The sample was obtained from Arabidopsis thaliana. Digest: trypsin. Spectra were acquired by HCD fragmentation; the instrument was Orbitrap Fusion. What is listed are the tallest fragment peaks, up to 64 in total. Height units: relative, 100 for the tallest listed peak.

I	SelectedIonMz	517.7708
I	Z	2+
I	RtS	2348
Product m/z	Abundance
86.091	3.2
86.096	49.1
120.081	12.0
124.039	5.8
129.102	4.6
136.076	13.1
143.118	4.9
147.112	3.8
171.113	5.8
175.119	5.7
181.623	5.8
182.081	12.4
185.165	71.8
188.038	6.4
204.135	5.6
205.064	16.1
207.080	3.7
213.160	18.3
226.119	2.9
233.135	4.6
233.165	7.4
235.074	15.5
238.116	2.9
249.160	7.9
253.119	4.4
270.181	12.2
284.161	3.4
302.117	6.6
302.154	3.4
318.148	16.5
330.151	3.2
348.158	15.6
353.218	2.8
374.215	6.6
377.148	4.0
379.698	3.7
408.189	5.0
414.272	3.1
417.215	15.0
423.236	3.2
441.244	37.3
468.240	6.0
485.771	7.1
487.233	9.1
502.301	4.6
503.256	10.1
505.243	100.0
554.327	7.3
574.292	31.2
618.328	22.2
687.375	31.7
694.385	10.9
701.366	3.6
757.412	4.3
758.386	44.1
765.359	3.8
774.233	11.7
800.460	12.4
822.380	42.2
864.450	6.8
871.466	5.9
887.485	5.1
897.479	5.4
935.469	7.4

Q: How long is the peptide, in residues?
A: Length: 10 residues.

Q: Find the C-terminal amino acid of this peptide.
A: Lysine (K)

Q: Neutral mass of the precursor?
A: Mass (neutral) 1033.527 Da, computed as (m/z − 1.00728) × 2.

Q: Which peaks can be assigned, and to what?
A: 147.112 is y1+; 204.135 is y2+; 408.189 is y4+; 505.243 is y5+; 618.328 is y6+; 765.359 is y7+; 822.380 is y8+; 935.469 is y9+; 468.240 is y9++; 213.160 is b2+; 270.181 is b3+; 417.215 is b4+; 129.102 is y1-H2O+; 441.244 is y5-CH4SO+; 554.327 is y6-CH4SO+; 701.366 is y7-CH4SO+; 758.386 is y8-CH4SO+; 871.466 is y9-CH4SO+; 353.218 is b4-CH4SO+; 185.165 is a2+; 485.771 is prec-CH4SO++; 143.118 is int LG-CO; 171.113 is int LG; 205.064 is int GM(+15.99); 302.117 is int PGM(+15.99); 318.148 is int LGM(+15.99); 86.096 is imm. L/I

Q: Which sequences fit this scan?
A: VLGM(+15.99)IPGM(+15.99)GK
Conf.: near certain
Competing matches: none found

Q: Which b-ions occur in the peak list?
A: b2, b3 and b4.

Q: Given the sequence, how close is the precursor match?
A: Expected m/z 517.7723; deviation -2.9 ppm.

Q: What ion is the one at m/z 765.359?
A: m/z 765.359 is due to y7+, that is, the last 7 residues (MIPGMGK), charge 1+.

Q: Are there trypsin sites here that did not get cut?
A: Zero missed sites.